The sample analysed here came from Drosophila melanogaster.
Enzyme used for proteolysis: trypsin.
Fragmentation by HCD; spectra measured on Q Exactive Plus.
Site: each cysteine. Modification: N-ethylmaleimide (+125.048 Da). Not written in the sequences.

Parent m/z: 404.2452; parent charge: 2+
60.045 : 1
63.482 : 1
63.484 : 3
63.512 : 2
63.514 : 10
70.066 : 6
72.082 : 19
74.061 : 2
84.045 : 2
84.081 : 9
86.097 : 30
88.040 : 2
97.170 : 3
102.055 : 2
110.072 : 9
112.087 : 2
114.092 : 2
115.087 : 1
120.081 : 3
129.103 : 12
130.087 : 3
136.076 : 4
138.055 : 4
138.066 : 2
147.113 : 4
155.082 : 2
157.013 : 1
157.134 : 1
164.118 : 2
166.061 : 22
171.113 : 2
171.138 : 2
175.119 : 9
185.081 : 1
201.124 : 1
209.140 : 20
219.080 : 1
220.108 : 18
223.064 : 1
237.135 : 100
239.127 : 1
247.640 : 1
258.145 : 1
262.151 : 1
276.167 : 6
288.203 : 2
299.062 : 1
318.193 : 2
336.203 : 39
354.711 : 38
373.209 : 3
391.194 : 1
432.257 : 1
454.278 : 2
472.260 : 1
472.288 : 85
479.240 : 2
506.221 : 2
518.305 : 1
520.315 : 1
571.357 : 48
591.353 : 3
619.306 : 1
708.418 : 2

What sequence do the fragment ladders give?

Since the precursor at m/z 404.2452 has charge 2+, its neutral mass is 806.476 Da.

The y ions, taken from the C-terminus, build up from water plus a proton (19.018):
y1 175.119: +156.101 = R
y2 262.151: +87.032 = S
y4 472.288: +210.137 = tentatively L/I + P, order unknown
y5 571.357: +99.069 = V
y6 708.418: +137.061 = H
From the final y ion to the whole peptide (MH+): 99.07 = V

b ladder as read from the N-terminus, with a proton (1.007) as the base:
b2 237.135: +236.128 = tentatively H + V, order unknown
b3 336.203: +99.068 = V

Reading, N- to C-terminus: VHV(210.137 Da)SR (unresolved stretches are given as masses).

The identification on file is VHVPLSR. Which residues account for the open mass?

PL accounts for the 210.137 gap (calc. 210.137).
Calculated mass 806.476 Da; observed 806.476 Da.

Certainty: 99%
Fragment matches:
ion	m/z
Imm-S	60.045
Imm-P	70.066
Imm-V	72.082
Imm-L/I	86.097
Imm-H	110.072
Imm-R-NH3	112.087
y1	175.119
int. LS	201.124
a2	209.140
b2	237.135
y2	262.151
b3-H2O	318.193
b3	336.203
y6^2	354.711
y4-H2O	454.278
y4	472.288
y5	571.357
y6	708.418